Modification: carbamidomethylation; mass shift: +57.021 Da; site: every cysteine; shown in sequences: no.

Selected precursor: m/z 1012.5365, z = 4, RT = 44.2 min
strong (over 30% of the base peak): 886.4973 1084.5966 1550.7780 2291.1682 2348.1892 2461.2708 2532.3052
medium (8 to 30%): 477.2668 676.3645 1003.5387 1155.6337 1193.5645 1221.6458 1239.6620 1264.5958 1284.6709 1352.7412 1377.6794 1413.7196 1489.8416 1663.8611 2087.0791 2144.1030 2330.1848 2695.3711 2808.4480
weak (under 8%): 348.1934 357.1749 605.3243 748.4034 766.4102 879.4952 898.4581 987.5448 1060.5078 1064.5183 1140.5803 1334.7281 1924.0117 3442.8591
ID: VSTSVSFLISFALYAIGFGYFLLHEEAPTPLAQAGTTK
P(correct): 99%
Mods: none
Molecular formula: C192H288N42O54
Precursor error: +2.2 ppm
Bond coverage: 20 of 37
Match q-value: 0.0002
From protein: Energy transducer TonB (F7218_03460, A0A7K1NZZ1)
Observed mass: 4046.117 Da
Peaks accounted for: 348.1934 (int. SFL), 357.1749 (b4-H2O+), 477.2668 (y5+), 605.3243 (y6+), 676.3645 (y7+), 886.4973 (y9+), 987.5448 (y10+), 1003.5387 (b10-H2O+), 1084.5966 (y11+), 1155.6337 (y12+), 1221.6458 (b12-H2O+), 1239.6620 (b12+), 1284.6709 (y13+), 1334.7281 (b13-H2O+), 1352.7412 (b13+), 1413.7196 (y14+), 1550.7780 (y15+), 1663.8611 (y16+), 1924.0117 (y18+), 2087.0791 (y19+), 2144.1030 (y20+), 2291.1682 (y21+), 2330.1848 (y22-H2O+), 2348.1892 (y22+), 2461.2708 (y23+), 2532.3052 (y24+), 2695.3711 (y25+), 2808.4480 (y26+)

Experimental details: Sample details: organism: Helicobacter pylori. The peptides come from proteins digested with trypsin.